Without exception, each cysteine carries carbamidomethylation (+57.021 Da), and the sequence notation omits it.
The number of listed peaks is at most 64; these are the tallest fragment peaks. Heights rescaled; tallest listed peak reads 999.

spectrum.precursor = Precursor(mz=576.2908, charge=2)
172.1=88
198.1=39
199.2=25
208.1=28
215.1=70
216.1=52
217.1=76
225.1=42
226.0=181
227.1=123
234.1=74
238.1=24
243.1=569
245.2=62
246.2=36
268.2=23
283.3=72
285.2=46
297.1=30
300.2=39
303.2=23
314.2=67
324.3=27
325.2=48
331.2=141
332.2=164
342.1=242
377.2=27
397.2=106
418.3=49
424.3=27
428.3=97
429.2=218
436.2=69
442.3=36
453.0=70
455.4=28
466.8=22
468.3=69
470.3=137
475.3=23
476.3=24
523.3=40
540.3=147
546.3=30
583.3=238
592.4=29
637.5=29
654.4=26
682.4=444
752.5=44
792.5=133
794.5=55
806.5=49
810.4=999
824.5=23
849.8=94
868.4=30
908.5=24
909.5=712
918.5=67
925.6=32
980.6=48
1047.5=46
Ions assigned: y2 at 234.1 | y3 at 397.2 | y4 at 468.3 | y5 at 583.3 | y6 at 682.4 | y7 at 810.4 | y8 at 909.5 | y9 at 980.6 | b2 at 172.1 | b3 at 243.1 | b4 at 342.1 | b5 at 470.3 | b9 at 918.5 | y2-NH3 at 217.1 | b3-H2O at 225.1 | b3-NH3 at 226.0 | b4-NH3 at 325.2 | a3 at 215.1 | a4 at 314.2
Likeliest peptide: NGAVQVDAYSK
P(correct): 99%
Mods: none
Backbone bonds with an ion: 8 of 10
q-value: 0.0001
Neutral mass: 1150.567 Da
Order not shown by the fragments: N1-G2, S10-K11

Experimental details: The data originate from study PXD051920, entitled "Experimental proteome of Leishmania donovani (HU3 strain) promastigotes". The sample was sourced from Leishmania donovani. The sample: strain: HU3; material: promastigote cells; time: mid-logarithmic growth phase; medium: RPMI with 10% fetal bovine serum and hemin. The proteins underwent trypsin digestion. Run on LTQ Orbitrap Velos. Fragment masses are of low resolution, good to about 0.5 m/z.